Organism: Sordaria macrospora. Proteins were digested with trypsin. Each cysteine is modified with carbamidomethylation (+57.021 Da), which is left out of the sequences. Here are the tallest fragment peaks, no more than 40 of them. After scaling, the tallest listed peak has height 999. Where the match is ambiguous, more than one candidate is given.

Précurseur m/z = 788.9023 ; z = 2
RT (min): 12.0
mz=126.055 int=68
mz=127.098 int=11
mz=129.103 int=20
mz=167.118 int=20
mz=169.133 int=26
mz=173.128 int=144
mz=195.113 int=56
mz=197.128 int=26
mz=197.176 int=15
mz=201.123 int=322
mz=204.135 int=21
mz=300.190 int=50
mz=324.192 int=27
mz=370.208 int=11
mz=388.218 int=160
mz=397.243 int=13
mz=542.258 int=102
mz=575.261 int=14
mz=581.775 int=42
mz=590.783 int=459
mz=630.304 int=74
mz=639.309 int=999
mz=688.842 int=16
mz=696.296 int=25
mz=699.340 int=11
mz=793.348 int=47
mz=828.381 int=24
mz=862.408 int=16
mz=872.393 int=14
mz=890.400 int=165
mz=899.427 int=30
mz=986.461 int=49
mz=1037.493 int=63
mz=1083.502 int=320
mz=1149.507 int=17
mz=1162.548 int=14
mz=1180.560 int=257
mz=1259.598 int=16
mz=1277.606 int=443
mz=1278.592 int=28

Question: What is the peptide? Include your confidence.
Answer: TVVPPPSAESSHPSGK (confidence 99%)

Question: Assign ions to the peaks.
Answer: 129.10 y1-H2O; 167.12 PP-CO internal; 169.13 VP-CO internal; 173.13 a2; 195.11 PP internal; 197.13 VP internal; 201.12 b2; 204.14 y2; 300.19 b3; 370.21 y4-H2O; 388.22 y4; 397.24 b4; 542.26 y11(2+); 581.78 y12-H2O(2+); 590.78 y12(2+); 630.30 y13-H2O(2+); 639.31 y13(2+); 688.84 y14(2+); 699.34 y7; 828.38 y8; 899.43 y9; 986.46 y10; 1083.50 y11; 1162.55 y12-H2O; 1180.56 y12; 1259.60 y13-H2O; 1277.61 y13